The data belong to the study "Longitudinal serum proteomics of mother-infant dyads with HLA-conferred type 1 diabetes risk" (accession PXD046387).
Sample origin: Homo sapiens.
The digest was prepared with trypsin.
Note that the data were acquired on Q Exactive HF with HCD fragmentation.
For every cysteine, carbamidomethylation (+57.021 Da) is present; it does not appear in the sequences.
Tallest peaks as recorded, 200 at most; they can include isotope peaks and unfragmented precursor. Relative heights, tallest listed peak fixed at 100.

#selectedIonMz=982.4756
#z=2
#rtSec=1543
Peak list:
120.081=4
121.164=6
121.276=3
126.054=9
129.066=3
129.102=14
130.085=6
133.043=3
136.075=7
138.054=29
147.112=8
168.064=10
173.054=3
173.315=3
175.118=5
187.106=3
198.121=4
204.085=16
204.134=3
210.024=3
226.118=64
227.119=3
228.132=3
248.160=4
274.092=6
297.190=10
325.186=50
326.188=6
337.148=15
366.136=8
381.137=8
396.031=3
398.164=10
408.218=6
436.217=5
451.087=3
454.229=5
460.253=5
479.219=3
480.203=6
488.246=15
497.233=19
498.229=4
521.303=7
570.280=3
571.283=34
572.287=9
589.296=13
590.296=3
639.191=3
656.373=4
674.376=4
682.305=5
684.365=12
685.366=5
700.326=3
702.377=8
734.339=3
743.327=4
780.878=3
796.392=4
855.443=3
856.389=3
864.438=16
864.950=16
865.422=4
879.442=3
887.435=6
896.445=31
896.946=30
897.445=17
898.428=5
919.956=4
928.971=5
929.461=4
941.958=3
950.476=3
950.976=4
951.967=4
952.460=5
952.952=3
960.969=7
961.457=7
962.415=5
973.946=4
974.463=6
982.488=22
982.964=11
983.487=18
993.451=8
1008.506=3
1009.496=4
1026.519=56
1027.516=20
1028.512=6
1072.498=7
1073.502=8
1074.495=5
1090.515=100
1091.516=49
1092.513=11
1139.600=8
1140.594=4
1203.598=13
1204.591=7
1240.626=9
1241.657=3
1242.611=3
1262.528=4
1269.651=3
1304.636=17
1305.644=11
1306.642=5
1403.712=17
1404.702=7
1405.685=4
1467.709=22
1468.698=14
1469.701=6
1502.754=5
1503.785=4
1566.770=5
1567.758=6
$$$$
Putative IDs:
- [Carbamyl]-EPQVYTLPPSREEM[Oxidation]TK [0.80]
Annotation: 129.10 = y1-H2O | 130.09 = y1-NH3 | 136.08 = imm Y | 147.11 = y1 | 173.05 = b1 | 248.16 = y2 | 325.19 = PQV internal | 326.19 = PQV internal M+1 | 381.14 = b3-NH3 | 398.16 = b3 | 479.22 = b4-H2O | 480.20 = b4-NH3 | 488.25 = PQVY internal | 497.23 = b4 | 589.30 = PQVYT internal | 590.30 = PQVYT internal M+1 | 702.38 = PQVYTL internal | 743.33 = b6-H2O | 887.44 = y15-H2O++ | 896.45 = y15++ | 896.95 = y15++ M+1 | 897.45 = y15++ M+2 | 929.46 = y8-CH4SO | 950.48 = prec-CH4SO++ | 950.98 = prec-CH4SO++ M+1 | 973.95 = prec-NH3++ | 993.45 = y8 | 1026.52 = y9-CH4SO | 1027.52 = y9-CH4SO M+1 | 1028.51 = y9-CH4SO M+2 | 1072.50 = y9-H2O | 1073.50 = y9-H2O M+1 | 1090.52 = y9 | 1091.52 = y9 M+1 | 1092.51 = y9 M+2 | 1139.60 = y10-CH4SO | 1140.59 = y10-CH4SO M+1 | 1203.60 = y10 | 1204.59 = y10 M+1 | 1304.64 = y11 | 1305.64 = y11 M+1 | 1306.64 = y11 M+2 | 1403.71 = y12-CH4SO | 1467.71 = y12 | 1566.77 = y13